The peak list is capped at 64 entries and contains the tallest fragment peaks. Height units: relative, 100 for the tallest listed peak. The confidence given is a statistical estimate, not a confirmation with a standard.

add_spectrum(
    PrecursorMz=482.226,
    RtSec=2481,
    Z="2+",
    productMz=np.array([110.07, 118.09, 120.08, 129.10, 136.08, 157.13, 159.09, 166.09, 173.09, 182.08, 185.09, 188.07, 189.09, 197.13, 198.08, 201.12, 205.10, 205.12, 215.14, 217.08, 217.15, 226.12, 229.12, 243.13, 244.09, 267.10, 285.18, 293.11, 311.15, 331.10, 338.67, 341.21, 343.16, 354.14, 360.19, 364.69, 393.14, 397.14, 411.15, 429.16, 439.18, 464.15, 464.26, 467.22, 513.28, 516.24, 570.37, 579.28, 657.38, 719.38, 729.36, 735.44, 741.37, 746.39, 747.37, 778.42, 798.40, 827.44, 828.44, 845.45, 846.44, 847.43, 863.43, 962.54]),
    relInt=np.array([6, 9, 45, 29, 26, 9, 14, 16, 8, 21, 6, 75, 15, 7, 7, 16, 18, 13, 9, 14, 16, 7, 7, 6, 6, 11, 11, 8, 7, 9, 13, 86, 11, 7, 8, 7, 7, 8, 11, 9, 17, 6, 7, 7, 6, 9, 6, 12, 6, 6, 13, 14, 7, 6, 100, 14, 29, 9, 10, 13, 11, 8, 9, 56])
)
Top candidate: SEHIVSEY (90%)
PTMs: none
Chemical formula: C42H62N10O16
Neutral mass: 962.437 Da
Fragment ions: y1 (182.08) | y6 (747.37) | b2 (217.08) | b3 (354.14) | b4 (467.22) | y2-H2O (293.11) | y6-H2O (729.36) | a2 (189.09) | immonium H (110.07) | immonium Y (136.08)

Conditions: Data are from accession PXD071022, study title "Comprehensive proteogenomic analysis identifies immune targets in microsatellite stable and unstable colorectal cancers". The sample is from Homo sapiens. The sample: material: primary tumor tissue (large intestine); clinical group: colorectal adenocarcinoma; extract: HLA class I peptides (W6/32 immunoprecipitation). Which protease was used? None; the peptides were measured undigested. Data were collected on Orbitrap Ascend.